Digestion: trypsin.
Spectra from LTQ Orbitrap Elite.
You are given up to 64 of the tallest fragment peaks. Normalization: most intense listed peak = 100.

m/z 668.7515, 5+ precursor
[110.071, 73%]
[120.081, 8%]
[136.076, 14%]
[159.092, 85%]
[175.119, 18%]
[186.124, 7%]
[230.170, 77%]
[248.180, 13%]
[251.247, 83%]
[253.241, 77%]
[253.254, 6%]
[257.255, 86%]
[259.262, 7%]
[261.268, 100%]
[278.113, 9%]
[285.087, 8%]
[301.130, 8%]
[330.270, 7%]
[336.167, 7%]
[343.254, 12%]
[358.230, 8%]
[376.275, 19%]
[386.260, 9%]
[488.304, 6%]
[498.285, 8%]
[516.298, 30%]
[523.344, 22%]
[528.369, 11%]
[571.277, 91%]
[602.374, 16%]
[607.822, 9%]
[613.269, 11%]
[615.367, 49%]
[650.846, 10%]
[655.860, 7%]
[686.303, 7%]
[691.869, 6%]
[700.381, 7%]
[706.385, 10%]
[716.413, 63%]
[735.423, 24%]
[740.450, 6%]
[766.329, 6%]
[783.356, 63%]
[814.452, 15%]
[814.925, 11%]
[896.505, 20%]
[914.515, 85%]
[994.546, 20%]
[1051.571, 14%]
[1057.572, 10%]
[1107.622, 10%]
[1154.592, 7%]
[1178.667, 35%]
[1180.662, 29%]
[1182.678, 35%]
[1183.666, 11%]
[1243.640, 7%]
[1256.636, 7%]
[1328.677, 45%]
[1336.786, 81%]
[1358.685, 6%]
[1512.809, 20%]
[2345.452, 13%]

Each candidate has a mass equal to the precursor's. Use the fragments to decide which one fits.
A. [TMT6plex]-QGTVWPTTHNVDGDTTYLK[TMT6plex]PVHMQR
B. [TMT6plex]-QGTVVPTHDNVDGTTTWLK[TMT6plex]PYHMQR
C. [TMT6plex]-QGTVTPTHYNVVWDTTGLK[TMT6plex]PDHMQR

Option: C; peptide: [TMT6plex]-QGTVTPTHYNVVWDTTGLK[TMT6plex]PDHMQR. Matching b and y ions: 5 for A, 5 for B and 15 for C.

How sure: 99%
Peak labels: 110.071 [imm H] | 136.076 [imm Y] | 159.092 [imm W] | 175.119 [y1] | 230.170 [cleaved tag] | 278.113 [int YN] | 301.130 [int HY] | 336.167 [int PTH] | 358.230 [b1] | 488.304 [a3] | 498.285 [b3-H2O] | 516.298 [b3] | 528.369 [int GLK[TMT6plex]] | 571.277 [y4] | 607.822 [b9(2+)] | 613.269 [int PTHYN] | 615.367 [b4] | 655.860 [y9(2+)] | 686.303 [y5] | 706.385 [y10(2+)] | 716.413 [b5] | 766.329 [y6-NH3] | 783.356 [y6] | 896.505 [b7-H2O] | 914.515 [b7] | 1051.571 [b8] | 1328.677 [b10] | 1512.809 [y11]
Looks chimeric with: [TMT6plex]-LSATPDFK[TMT6plex]/2 at m/z 668.90, with 376.275 [y1] | 523.344 [y2] | 602.374 [b4] | 735.423 [y4] | 814.452 [b6] | 994.546 [y7]